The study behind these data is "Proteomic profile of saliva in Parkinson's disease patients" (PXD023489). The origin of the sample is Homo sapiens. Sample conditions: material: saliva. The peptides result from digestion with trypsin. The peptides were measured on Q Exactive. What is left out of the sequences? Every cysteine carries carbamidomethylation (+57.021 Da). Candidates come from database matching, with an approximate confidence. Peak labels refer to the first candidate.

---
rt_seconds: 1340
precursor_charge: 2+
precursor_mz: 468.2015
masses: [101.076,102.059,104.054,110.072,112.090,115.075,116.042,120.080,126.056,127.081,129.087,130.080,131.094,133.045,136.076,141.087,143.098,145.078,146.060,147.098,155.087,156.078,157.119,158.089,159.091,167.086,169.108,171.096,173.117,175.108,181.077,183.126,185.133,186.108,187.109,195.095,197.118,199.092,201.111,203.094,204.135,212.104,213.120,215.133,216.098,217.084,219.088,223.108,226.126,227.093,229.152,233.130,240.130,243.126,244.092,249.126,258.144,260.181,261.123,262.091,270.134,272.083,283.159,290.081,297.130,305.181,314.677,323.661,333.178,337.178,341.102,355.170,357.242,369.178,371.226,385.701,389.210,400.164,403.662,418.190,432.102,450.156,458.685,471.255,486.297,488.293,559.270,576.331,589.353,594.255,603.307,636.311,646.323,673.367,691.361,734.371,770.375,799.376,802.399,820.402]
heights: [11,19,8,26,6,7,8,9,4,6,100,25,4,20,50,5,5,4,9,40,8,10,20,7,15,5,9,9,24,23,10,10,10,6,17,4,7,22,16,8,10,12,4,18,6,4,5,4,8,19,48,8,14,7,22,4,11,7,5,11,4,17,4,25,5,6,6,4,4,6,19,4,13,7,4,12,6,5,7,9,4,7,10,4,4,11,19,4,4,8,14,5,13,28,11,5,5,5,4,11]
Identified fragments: none
Candidates: no peptide assigned